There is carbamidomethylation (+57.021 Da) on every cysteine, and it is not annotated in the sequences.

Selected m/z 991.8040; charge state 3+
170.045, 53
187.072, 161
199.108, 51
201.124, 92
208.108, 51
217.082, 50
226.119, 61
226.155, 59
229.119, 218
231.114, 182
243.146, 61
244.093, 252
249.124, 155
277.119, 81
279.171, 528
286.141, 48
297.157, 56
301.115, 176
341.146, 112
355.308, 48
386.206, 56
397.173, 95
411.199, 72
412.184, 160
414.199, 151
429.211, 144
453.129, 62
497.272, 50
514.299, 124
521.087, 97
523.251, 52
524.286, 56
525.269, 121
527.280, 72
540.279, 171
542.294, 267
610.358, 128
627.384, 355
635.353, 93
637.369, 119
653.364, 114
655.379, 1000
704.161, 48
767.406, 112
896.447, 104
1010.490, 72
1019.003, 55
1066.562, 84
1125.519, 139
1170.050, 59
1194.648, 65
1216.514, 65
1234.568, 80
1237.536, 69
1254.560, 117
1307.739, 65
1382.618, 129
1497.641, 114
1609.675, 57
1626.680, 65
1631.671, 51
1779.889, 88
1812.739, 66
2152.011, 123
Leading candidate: KNEGLIPENAKLNENDEQDEGEVEFL - fairly high, 90%
Mods: none | Molecular formula: C126H197N33O50 | Calculated monoisotopic mass: 2972.3887 Da | Explained intensity: 69% | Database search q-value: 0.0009 | Source protein: Eukaryotic translation initiation factor 4C (eif-1.a, Q9TXU7) | Position in protein: 104-129 | Residues the ladder does not order: K1-N2, E3-G4, P7-A10, N13-D16, E17-Q18, E20-E24, F25-L26
Marked peaks: 279.171: y2+, 243.146: b2+, 429.211: b4+, 542.294: b5+, 655.379: b6+, 1066.562: b10+, 1194.648: b11+, 1307.739: b12+, 1779.889: b16+, 1019.003: b18++, 2152.011: b19+, 226.119: b2-NH3+, 411.199: b4-H2O+, 412.184: b4-NH3+, 524.286: b5-H2O+, 525.269: b5-NH3+, 637.369: b6-H2O+, 767.406: b14-NH3++, 1010.490: b18-NH3++, 514.299: a5+, 627.384: a6+, 187.072: EG internal, 201.124: EV-CO internal, 229.119: EV internal, 244.093: NE internal, 249.124: EF-CO internal, 277.119: EF internal, 286.141: GEV internal, 301.115: NEG internal, 341.146: PEN internal, 414.199: NEGL internal, 540.279: PENAK internal, 653.364: PENAKL internal

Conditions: Taxonomy: Caenorhabditis elegans. Meiotic nuclei isolated from young adults; anti-HA immunoprecipitation of SYP-4::HA, SDS-PAGE, in-gel trypsin or chymotrypsin digestion; nanoLC C18 (HSS T3) coupled to Orbitrap Fusion Lumos, positive mode, data-dependent MS/MS; Mascot search with phospho (STY). Conditions of this sample: strain: syp-4::ha(ie29); gfp::cosa-1(meIs8); genotype: HA-tagged SYP-4, GFP-tagged COSA-1; material: meiotic nuclei from germline; time: young adult (48 hours after L1); medium: peptone-enriched nematode growth medium with E. coli OP50; treatment: bait: anti-HA antibody (SYP-4::HA); extract: anti-HA immunoprecipitation, in-gel digestion. The proteins underwent chymotrypsin digestion.